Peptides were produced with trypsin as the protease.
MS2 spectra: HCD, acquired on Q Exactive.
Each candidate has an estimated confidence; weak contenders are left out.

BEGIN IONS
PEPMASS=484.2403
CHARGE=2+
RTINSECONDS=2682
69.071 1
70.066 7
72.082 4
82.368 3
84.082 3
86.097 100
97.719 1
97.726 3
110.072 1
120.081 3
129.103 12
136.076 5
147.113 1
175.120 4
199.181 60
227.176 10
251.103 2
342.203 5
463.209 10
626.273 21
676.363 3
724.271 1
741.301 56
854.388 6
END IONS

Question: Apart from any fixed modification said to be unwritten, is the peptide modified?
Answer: Yes. Modification entry: carbamidomethylation on C6.

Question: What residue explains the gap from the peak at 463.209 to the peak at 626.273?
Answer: The step is 163.064; tyrosine (Y) has residue mass 163.063 and matches it.

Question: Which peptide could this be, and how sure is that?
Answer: LIDYGC(cam)AR
Confidence in the match: 0.99

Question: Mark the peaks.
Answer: {"86.097": "immonium L/I", "136.076": "immonium Y", "175.120": "y1", "199.181": "a2", "227.176": "b2", "342.203": "b3", "463.209": "y4", "626.273": "y5", "724.271": "y6-NH3", "741.301": "y6", "854.388": "y7"}

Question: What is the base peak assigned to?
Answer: The ion observed at m/z 86.097 is immonium L/I. It represents the immonium ion of leucine or isoleucine.

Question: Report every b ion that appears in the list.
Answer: b2 and b3.

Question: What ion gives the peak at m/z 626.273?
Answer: m/z 626.273 is assigned as y5, that is, the last 5 residues (YGCAR), charge 1+.

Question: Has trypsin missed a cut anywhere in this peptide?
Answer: No site was missed.